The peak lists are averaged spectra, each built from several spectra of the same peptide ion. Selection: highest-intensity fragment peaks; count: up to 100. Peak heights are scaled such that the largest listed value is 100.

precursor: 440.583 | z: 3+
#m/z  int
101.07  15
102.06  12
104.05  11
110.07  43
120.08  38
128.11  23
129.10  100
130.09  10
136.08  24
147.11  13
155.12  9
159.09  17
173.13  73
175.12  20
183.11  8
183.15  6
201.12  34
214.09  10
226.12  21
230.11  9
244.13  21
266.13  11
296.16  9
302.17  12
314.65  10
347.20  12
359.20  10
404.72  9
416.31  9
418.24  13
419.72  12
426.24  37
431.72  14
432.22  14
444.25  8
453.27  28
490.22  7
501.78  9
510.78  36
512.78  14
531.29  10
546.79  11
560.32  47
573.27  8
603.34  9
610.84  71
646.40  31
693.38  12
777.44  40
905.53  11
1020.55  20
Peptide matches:
1. VTVDKMTELRK (99%)
PTMs: none | Theoretical neutral mass: 1318.7279 Da | From protein: Large ribosomal subunit protein uL10 (rplJ, P0A7J3) | Residues the ladder does not order: T7-E8, L9-R10
Marked peaks:
imm(E) 102.06
imm(M) 104.05
y1-H2O 129.10
y1-NH3 130.09
y1 147.11
a2 173.13
b2-H2O 183.11
b2 201.12
DK internal 244.13
y3 416.31
TVDK internal 444.25
y7^2 453.27
y8-H2O^2 501.78
y8^2 510.78
y9^2 560.32
y10^2 610.84
y5 646.40
y6 777.44
y7 905.53
y8 1020.55

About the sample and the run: The sample was taken from Escherichia coli. The method of fragmentation was HCD.